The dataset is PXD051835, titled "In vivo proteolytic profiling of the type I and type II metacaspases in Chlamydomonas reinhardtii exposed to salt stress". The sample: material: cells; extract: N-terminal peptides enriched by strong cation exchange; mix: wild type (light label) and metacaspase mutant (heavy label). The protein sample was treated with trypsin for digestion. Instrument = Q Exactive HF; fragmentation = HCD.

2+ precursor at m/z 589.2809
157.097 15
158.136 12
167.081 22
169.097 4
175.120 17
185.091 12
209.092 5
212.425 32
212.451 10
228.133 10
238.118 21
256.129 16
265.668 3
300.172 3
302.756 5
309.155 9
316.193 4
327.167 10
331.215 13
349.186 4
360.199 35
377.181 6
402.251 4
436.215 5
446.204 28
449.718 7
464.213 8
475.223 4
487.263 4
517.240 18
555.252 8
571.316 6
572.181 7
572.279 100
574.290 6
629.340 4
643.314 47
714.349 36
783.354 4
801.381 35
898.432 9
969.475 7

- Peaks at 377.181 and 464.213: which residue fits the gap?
  A residue mass of 87.032, that of serine (S), matches the observed gap of 87.032.

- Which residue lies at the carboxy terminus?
  Arginine (R).

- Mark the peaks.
  175.120,y1
360.199,y3
475.223,y4
572.279,y5
643.314,y6
714.349,y7
801.381,y8
898.432,y9
449.718,y9^2+
969.475,y10
209.092,b2
377.181,b4
464.213,b5
555.252,y5-NH3
446.204,b5-H2O
517.240,b6-H2O
349.186,a4
436.215,a5
157.097,internal-PS-CO
167.081,internal-PS-H2O
169.097,internal-PA
185.091,internal-PS
238.118,internal-APS-H2O
256.129,internal-APS
327.167,internal-APSA

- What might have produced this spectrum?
  [Gln->pyro-Glu]-QPAPSAAPDANR (prob. 99%)

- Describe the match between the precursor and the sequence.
  Theoretical m/z 589.2835; mass error -4.3 ppm.

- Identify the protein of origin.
  Uncharacterized protein (CHLRE_03g183600v5, A0A2K3DXY0), residues 60 to 71.

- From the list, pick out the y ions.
  y1, y3, y4, y5, y6, y7, y8, y9 and y10.